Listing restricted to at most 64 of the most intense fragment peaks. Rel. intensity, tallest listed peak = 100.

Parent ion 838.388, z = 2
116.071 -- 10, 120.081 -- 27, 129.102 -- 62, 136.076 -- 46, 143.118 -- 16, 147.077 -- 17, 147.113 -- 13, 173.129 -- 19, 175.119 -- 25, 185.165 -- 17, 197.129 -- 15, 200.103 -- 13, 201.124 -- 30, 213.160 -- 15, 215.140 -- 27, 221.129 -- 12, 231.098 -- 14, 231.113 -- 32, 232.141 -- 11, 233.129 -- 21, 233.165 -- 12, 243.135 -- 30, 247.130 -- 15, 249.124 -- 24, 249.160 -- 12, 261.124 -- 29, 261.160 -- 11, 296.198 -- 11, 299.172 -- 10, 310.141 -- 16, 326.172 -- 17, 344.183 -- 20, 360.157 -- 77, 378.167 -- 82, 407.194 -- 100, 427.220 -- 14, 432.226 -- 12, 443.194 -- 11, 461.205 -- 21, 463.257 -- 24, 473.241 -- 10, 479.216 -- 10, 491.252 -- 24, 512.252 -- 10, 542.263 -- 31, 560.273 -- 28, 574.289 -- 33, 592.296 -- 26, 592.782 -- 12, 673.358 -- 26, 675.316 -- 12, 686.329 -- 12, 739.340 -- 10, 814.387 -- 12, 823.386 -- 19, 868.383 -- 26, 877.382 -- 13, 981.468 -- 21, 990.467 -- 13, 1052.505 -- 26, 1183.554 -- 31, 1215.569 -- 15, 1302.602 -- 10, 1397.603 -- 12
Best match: LEYSPNSAQGYSFGR
Probability: 0.90
Modifications: none
Chemical formula: C74H106N20O25
Calculated mass: 1674.7638 Da
Explained intensity: 15%
Cleavages seen: 6 of 14
Precursor neutral mass: 1674.761 Da
Residues whose order the peaks leave open: L1-E2, Y3-S4, P5-A8, G10-F13
Explained peaks:
ion	m/z
y1	175.119
y2	232.141
y6	686.329
y7	814.387
y11	1183.554
b2	243.135
a2	215.140
imm F	120.081
imm Y	136.076
Likely interfering peptide: GLNSSYAIEQDYTGR (2+), giving y6 739.340, y7 868.383, y8 981.468, y9 1052.505, y10 1215.569, y11 1302.602

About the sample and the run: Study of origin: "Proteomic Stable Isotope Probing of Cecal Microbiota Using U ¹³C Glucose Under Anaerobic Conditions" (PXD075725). Sample conditions: organism: mouse cecal microbiota; treatment: 100% U-13C glucose labelling; medium: deoxygenated M9 medium with 0.3 g/L sodium thioglycolate; setting: anaerobic incubation. Enzyme: trypsin. MS2 spectra: HCD, acquired on Orbitrap Fusion Lumos.